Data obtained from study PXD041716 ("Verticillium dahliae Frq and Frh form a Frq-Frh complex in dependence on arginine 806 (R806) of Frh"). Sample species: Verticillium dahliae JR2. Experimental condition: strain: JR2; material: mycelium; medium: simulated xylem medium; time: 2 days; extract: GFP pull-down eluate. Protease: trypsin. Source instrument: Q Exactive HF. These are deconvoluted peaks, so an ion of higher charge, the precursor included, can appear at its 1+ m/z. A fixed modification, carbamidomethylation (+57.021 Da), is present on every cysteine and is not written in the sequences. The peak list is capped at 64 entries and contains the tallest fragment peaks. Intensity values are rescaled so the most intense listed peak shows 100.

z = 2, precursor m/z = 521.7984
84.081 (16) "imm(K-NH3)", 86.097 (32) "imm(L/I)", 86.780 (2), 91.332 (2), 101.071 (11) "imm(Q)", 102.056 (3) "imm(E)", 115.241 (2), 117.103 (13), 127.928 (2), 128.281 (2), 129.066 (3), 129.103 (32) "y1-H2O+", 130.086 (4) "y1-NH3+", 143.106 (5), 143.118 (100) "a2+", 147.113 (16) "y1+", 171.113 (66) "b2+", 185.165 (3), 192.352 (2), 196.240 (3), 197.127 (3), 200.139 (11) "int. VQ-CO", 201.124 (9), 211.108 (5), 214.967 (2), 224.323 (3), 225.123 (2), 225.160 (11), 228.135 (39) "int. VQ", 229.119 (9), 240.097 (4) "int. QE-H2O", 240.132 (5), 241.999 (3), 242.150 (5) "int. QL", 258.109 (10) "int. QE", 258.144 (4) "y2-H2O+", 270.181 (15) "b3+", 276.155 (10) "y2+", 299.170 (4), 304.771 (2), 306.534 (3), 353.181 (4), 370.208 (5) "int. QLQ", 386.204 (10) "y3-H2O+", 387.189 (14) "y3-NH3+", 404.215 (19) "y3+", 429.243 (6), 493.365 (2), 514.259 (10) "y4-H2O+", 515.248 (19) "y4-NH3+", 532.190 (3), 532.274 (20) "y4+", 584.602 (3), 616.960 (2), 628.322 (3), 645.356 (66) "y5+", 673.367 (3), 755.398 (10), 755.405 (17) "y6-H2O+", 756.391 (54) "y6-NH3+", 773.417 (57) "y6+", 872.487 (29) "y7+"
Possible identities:
#1 GLVQLQQEK	99%
Modifications: none | Molecular formula: C45H79N13O15 | Monoisotopic mass: 1041.5819 Da | Precursor mass error: +0.4 ppm | Intensity explained: 83% | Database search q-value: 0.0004 | Order taken from the database: G1-L2